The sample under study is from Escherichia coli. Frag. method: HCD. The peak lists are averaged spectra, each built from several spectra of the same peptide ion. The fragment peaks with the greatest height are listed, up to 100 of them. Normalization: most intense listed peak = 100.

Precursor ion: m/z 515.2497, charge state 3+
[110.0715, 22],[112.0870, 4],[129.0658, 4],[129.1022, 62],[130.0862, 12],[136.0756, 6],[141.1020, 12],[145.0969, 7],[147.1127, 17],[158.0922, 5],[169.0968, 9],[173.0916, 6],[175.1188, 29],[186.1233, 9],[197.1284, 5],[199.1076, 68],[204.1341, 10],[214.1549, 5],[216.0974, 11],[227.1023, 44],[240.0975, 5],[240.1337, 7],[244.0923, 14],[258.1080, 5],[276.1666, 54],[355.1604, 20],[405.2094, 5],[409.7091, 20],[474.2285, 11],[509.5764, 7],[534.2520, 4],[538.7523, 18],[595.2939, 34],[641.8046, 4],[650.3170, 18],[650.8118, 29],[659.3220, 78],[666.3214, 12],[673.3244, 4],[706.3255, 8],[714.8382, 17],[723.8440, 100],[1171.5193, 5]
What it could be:
1. PEQLEEQREETR [99%]
Modified residues: none
Calculated monoisotopic mass: 1542.7274 Da
Explained intensity: 70%
Backbone bonds with an ion: 10 of 11
From protein: Regulator of ribonuclease activity B (rraB, P0AF90)
Order not fixed by the main ion series: Q7-R8
What each peak is:
723.8440: y11++
659.3220: y10++
199.1076: a2+
276.1666: y2+
227.1023: b2+
595.2939: y9++
650.8118: y10-NH3++
175.1188: y1+
355.1604: b3+
409.7091: y6++
650.3170: y10-H2O++
538.7523: y8++
714.8382: y11-H2O++
474.2285: y7++
509.5764: p-NH3+++
258.1080: int EQ
240.0975: int EQ-H2O
158.0922: y1-NH3+
405.2094: y3+
112.0870: Imm-R-NH3
673.3244: y5-NH3+
534.2520: y4+